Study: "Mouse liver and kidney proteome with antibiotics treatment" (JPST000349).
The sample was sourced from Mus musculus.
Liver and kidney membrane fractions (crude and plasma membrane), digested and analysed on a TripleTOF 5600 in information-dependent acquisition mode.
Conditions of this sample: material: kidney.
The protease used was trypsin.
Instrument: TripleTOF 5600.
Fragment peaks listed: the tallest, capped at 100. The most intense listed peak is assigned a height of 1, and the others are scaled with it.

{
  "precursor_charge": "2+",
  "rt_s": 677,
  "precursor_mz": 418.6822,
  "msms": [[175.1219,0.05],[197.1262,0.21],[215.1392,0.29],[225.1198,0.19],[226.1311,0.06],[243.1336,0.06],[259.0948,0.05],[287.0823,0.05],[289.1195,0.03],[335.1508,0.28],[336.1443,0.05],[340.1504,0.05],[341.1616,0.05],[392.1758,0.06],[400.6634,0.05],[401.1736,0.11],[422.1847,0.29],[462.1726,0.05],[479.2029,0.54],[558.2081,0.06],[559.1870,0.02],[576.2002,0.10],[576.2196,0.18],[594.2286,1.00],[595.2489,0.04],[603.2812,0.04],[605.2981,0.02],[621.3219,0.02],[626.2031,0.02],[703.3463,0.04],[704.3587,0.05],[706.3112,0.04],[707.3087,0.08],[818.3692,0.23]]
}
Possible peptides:
#1 ELDGSC[Carbamidomethyl]R: near certain
Mods: carbamidomethylation on C6
Calculated monoisotopic mass: 835.3494 Da
Intensity explained: 69%
Cleavages seen: 6 of 6
Order taken from the database: none
Annotated peaks: 175.1219 y1 | 215.1392 a2 | 225.1198 b2-H2O | 243.1336 b2 | 335.1508 y2 | 340.1504 b3-H2O | 422.1847 y3 | 462.1726 y4-NH3 | 479.2029 y4 | 576.2196 y5-H2O | 594.2286 y5 | 707.3087 y6